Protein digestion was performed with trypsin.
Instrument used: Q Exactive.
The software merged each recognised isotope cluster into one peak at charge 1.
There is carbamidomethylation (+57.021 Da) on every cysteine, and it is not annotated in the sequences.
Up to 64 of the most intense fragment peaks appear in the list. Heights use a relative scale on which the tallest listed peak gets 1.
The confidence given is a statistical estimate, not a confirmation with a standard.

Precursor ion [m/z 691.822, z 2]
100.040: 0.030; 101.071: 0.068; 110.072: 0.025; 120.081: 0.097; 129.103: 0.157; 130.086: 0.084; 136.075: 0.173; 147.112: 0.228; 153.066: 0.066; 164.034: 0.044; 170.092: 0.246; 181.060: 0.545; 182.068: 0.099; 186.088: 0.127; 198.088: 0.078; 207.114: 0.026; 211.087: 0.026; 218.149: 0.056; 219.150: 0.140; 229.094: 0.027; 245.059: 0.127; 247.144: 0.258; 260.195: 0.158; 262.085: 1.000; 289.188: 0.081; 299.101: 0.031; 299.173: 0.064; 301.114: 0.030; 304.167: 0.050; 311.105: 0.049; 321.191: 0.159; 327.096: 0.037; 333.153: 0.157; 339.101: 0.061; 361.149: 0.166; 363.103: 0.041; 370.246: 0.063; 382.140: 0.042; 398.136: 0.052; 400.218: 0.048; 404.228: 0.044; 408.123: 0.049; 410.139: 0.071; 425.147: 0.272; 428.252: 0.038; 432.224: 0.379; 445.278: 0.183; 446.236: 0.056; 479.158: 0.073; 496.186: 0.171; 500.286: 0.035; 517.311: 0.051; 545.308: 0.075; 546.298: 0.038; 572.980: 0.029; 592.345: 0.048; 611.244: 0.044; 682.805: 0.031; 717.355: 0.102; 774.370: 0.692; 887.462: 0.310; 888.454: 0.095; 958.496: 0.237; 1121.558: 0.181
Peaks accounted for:
  147.11 y1 +K
  218.15 y2 +A
  289.19 y3 +A
  717.36 y7
  774.37 y8 +G
  887.46 y9 +I
  958.50 y10 +A
  1121.56 y11 +Y
  262.09 b2 +NM[Oxidation]
  425.15 b3 +Y
  496.19 b4 +A
  129.10 y1-H2O
  130.09 y1-NH3
  400.22 y4-NH3
  198.09 b2-CH4SO
  245.06 b2-NH3
  361.15 b3-CH4SO
  408.12 b3-NH3
  479.16 b4-NH3
  682.81 prec-H2O(2+)
  229.09 int(GGN)
  299.17 int(AIGG)
  301.11 int(GNE)
  311.11 int(M[Oxidation]Y)
  382.14 int(M[Oxidation]YA)
  101.07 Imm-Q
  136.08 Imm-Y
First choice: NM[Oxidation]YAIGGNEQAAK
Match probability: 0.99
Also possible: n/a
PTMs: oxidation on M2; Formula: C57H91N17O21S; Calculated mass: 1381.6296 Da; Cleavages seen: 8 of 12; Precursor neutral mass: 1381.629 Da; Order not shown by the fragments: N1-M2, G7-Q10